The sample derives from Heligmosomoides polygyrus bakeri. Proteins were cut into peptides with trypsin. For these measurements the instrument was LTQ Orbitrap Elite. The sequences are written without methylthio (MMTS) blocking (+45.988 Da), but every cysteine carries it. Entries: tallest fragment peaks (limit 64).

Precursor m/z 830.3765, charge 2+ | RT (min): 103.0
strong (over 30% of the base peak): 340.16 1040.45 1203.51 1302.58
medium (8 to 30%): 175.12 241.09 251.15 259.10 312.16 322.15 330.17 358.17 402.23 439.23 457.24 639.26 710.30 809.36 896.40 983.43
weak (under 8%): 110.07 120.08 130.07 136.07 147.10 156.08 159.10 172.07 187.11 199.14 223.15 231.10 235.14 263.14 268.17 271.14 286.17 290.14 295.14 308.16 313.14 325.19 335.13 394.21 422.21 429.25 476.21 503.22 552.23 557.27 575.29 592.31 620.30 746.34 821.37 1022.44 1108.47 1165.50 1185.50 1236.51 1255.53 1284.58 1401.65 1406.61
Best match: GNSVVYGSSVASCLDR
Reliability: 99%
PTMs: only the fixed ones; Monoisotopic mass: 1658.7392 Da; Precursor mass error: -0.5 ppm; Share of listed intensity explained: 79%; Bond coverage: 12 of 15; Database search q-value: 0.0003; Source protein: Sushi domain-containing protein (HPBE_LOCUS26608, A0A183GV89); Protein positions: 43-58; Precursor neutral mass: 1658.738 Da; Residues whose order the peaks leave open: G1-N2, C13-D15
Annotated peaks: 136.07 imm(Y); 172.07 b2; 175.12 y1; 187.11 int SV; 199.14 int VV; 235.14 int VY-CO; 241.09 b3-H2O; 259.10 b3; 263.14 int VY; 268.17 int SVV-H2O; 286.17 int SVV; 330.17 a4; 340.16 b4-H2O; 358.17 b4; 429.25 a5; 439.23 b5-H2O; 457.24 b5; 552.23 y4; 592.31 a6; 620.30 b6; 639.26 y5; 710.30 y6; 746.34 b8-H2O; 809.36 y7; 821.37 precursor-H2O^2+; 896.40 y8; 983.43 y9; 1022.44 y10-H2O; 1040.45 y10; 1185.50 y11-H2O; 1203.51 y11; 1284.58 y12-H2O; 1302.58 y12; 1401.65 y13